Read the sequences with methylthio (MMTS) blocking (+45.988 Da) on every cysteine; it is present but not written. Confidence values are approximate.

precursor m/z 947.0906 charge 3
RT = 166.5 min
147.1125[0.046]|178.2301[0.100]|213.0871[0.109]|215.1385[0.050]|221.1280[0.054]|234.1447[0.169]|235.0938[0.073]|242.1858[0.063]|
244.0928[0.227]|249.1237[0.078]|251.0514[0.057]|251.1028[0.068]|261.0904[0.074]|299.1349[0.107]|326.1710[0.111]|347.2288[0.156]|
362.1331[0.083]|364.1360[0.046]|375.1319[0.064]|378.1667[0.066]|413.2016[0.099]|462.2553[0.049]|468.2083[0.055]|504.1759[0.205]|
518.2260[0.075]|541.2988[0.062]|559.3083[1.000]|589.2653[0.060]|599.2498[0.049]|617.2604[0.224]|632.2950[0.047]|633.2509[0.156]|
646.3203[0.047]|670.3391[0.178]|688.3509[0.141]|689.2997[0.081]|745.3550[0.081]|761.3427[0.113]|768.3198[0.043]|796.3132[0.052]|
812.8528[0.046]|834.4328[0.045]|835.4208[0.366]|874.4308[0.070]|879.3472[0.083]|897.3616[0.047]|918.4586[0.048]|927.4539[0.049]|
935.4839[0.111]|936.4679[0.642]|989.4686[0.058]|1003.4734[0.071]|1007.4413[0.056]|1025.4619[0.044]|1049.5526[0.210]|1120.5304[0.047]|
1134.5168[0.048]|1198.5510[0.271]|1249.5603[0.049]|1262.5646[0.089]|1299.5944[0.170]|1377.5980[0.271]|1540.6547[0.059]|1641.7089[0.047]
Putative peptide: AGDMELKPFSGEDYTCITFQ(deam)PDLSK (prob. 0.99)
Formula: C124H187N27O43S3; Calculated monoisotopic mass: 2838.2438 Da; Precursor mass error: +2.2 ppm; Matched intensity: 80%; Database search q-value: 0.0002; Organism: Mus musculus; Precursor neutral mass: 2838.250 Da
Ions assigned: y1+ 147.1125 | int PD 213.0871 | int IT 215.1385 | int TF-CO 221.1280 | y2+ 234.1447 | int LK 242.1858 | b3+ 244.0928 | int TF 249.1237 | int TC 251.0514 | int ME 261.0904 | int PDL 326.1710 | y3+ 347.2288 | int TCI 364.1360 | b4+ 375.1319 | int TFQ(deam) 378.1667 | int PDLS 413.2016 | y4+ 462.2553 | b5+ 504.1759 | int PFSGE 518.2260 | y5-H2O+ 541.2988 | y5+ 559.3083 | a6+ 589.2653 | b6-H2O+ 599.2498 | b6+ 617.2604 | int PFSGED 633.2509 | y6-H2O+ 670.3391 | y6+ 688.3509 | b13++ 689.2997 | b7+ 745.3550 | b15-NH3++ 812.8528 | y7+ 835.4208 | y8-H2O+ 918.4586 | y8+ 936.4679 | b9+ 989.4686 | y9+ 1049.5526 | y10+ 1198.5510 | b12+ 1262.5646 | y11+ 1299.5944 | b13+ 1377.5980 | b14+ 1540.6547 | b15+ 1641.7089

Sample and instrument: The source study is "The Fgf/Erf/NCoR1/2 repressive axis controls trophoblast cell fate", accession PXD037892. The sample analysed here came from Mus musculus. Sample details: strain: TSGFP trophoblast stem cell line; material: trophoblast stem cells; genotype: Tbl1x-3xFlag overexpression; treatment: PD0325901; dose: 3 µM; extract: anti-FLAG co-immunoprecipitation of nuclear extract, on-bead digest; method: Orbitrap Fusion Lumos. The sample was digested using trypsin. The spectra were recorded with HCD fragmentation.